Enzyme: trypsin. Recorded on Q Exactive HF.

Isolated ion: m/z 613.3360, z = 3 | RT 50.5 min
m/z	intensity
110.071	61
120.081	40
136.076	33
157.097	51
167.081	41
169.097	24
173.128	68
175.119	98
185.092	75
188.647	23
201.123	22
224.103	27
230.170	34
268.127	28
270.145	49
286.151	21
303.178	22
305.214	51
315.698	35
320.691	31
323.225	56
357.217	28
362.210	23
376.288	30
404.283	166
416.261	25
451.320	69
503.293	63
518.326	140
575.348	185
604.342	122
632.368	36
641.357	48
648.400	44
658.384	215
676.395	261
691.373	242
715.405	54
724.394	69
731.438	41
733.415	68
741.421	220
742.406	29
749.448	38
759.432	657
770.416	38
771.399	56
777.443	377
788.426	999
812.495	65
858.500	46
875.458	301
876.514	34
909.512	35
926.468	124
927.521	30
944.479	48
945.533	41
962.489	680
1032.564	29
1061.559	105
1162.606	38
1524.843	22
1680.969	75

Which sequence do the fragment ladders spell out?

A neutral mass of 1836.986 Da follows from the precursor at m/z 613.3360 with charge 3+.

The y series goes from the C-terminus, and its starting value is water plus a proton (19.018):
y1 175.119: +156.101 = R
y2 303.178: +128.059 = Q
y3 416.261: +113.083 = L/I
y4 503.293: +87.032 = S
y5 604.342: +101.049 = T
y6 691.373: +87.031 = S
y7 788.426: +97.053 = P
y8 875.458: +87.032 = S
y9 962.489: +87.031 = S
y10 1061.559: +99.070 = V
y11 1162.606: +101.047 = T
Last y -> MH+ (whole peptide): 675.39 = an unresolved gap

The b ions, taken from the N-terminus, build up from a proton (1.007):
b1 404.283: +403.276 = V with the terminal +304.21
b2 518.326: +114.043 = N
b3 575.348: +57.022 = G
b4 676.395: +101.047 = T
b5 777.443: +101.048 = T
b6 876.514: +99.071 = V

(tmtpro)-VNGTTVSSPSTSLQR matches; calculated mass 1836.987 Da. Note that the steps do not separate L from I.

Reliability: confident, 99%
Annotated peaks: 157.097 is int. SP-CO; 167.081 is int. SP-H2O; 173.128 is int. TV-CO; 175.119 is y1; 185.092 is int. SP; 201.123 is int. TV; 286.151 is y2-NH3; 303.178 is y2; 305.214 is whole tag; 376.288 is a1; 404.283 is b1; 416.261 is y3; 503.293 is y4; 518.326 is b2; 575.348 is b3; 604.342 is y5; 648.400 is a4; 658.384 is b4-H2O; 676.395 is b4; 691.373 is y6; 749.448 is a5; 759.432 is b5-H2O; 770.416 is y7-H2O; 771.399 is y7-NH3; 777.443 is b5; 788.426 is y7; 858.500 is b6-H2O; 875.458 is y8; 876.514 is b6; 944.479 is y9-H2O; 945.533 is b7-H2O; 962.489 is y9; 1032.564 is b8-H2O; 1061.559 is y10; 1162.606 is y11